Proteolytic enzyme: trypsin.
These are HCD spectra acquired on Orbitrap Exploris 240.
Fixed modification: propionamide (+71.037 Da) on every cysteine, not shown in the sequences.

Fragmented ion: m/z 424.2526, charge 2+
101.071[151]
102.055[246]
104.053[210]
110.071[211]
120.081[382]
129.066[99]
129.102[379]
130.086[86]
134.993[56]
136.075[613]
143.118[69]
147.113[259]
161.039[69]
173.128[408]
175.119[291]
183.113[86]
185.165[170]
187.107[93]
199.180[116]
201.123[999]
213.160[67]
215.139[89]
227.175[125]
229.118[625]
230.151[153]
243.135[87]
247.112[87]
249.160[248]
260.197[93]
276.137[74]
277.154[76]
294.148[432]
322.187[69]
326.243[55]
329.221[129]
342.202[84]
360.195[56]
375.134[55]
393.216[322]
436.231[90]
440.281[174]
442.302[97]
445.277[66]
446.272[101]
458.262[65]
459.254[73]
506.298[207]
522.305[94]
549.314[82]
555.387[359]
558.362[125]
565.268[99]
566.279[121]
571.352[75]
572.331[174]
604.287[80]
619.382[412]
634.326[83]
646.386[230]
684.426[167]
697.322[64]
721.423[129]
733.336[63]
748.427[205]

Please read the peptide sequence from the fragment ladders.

Charge 2+ and m/z 424.2526 put the neutral mass of the precursor at 846.491 Da.

Reading the y ions from the C-terminus, with water plus a proton (19.018) as the start:
y1 147.113: +128.095 = K
y2 294.148: +147.035 = M(+15.99)
y3 393.216: +99.068 = V
y4 506.298: +113.082 = L/I
y5 619.382: +113.084 = L/I
y6 748.427: +129.045 = E
The last y ion falls 99.07 short of MH+, which corresponds to V

b ladder, starting at 1.007 for a proton, read from the N-terminus:
b2 229.118: +228.111 = possibly D + L/I, or E + V, or M + P (order not shown)
b3 342.202: +113.084 = L/I

The matched peptide reads VELLVM[+15.9949]K and has a calculated mass of 846.488 Da. Caveat: nothing in these steps tells L from I.

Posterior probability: 0.99
Labelled peaks: y1 147.113; y2 294.148; y3 393.216; y4 506.298; y5 619.382; y6 748.427; b2 229.118; b3 342.202; y1-H2O 129.102; y1-NH3 130.086; y2-CH4SO 230.151; y2-H2O 276.137; y4-CH4SO 442.302; y5-CH4SO 555.387; y6-CH4SO 684.426; a2 201.123; LLV internal 326.243; LVM[+15.9949] internal 360.195; imm(E) 102.055; imm(M) 104.053